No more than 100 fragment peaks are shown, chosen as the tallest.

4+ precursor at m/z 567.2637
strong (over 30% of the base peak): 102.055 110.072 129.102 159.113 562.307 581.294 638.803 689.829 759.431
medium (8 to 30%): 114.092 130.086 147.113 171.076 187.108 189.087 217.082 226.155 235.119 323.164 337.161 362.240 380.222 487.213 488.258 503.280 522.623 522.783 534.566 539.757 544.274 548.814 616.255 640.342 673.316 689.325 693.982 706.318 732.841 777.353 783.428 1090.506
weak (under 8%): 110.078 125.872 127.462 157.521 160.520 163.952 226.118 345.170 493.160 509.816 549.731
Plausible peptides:
  SVKNDEESTDADSEPKGDSKK | 0.99
Molecular formula: C90H148N26O42
Observed mass: 2265.026 Da
Fragment ions: {"y1-H2O": 129.10, "a2": 159.11, "y12(2+)": 638.80, "imm E": 102.06, "y11(2+)": 581.29, "y7": 759.43, "y14(2+)": 732.84, "y1": 147.11, "b2": 187.11, "y3": 362.24, "y1-NH3": 130.09, "b6": 673.32, "b5": 544.27, "y7(2+)": 380.22, "int ST": 189.09, "y9(2+)": 488.26, "int ES": 217.08, "b6(2+)": 337.16, "b9-NH3(2+)": 487.21, "int ST-H2O": 171.08, "y19(3+)": 693.98, "int PK": 226.16, "y13(2+)": 689.33}

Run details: This sample is of Homo sapiens origin. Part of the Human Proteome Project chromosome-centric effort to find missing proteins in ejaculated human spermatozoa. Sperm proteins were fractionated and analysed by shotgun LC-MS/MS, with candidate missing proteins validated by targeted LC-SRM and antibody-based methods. Experimental condition: material: ejaculated spermatozoa. For digestion, trypsin was used. Fragmented using HCD.